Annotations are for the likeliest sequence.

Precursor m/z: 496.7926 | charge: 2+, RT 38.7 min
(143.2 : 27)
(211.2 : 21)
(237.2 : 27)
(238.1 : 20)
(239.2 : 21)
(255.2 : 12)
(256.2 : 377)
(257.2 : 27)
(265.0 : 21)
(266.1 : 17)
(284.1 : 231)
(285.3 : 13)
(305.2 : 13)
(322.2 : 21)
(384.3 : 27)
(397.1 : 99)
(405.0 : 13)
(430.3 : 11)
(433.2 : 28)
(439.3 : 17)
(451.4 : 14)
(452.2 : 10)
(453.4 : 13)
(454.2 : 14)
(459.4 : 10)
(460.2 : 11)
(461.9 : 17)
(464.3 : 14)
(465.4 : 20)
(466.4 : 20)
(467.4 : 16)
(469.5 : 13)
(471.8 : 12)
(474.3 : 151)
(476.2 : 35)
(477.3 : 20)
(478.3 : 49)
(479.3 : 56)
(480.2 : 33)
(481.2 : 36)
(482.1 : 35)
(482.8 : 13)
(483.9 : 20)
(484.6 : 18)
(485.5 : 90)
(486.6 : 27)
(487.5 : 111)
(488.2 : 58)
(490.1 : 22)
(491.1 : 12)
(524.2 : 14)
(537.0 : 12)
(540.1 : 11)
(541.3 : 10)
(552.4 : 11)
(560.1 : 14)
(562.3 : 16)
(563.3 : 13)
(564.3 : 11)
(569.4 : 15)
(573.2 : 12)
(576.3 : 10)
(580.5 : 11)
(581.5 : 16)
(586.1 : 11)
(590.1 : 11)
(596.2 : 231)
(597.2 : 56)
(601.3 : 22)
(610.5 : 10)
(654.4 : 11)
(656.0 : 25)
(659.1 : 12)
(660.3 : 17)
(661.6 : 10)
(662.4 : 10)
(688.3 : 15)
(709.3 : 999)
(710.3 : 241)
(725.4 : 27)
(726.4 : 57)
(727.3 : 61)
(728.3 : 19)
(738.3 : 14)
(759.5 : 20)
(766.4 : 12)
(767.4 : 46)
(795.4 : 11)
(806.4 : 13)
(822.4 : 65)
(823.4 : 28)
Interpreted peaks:
433.2 y4
709.3 y6
822.4 y7
284.1 b2
759.5 b6
143.2 a1
256.2 a2
487.5 precursor-H2O^2
710.3 y6+i
823.4 y7+i
Call: (+57.02)-LIYIAQSK
Posterior probability: 35%
Not ruled out: none

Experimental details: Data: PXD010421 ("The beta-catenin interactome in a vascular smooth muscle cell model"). Organism: Rattus norvegicus. Protease used: trypsin. Note that the data were acquired on LTQ Orbitrap Elite with CID fragmentation. MS2 resolution: low (0.5 m/z tolerance).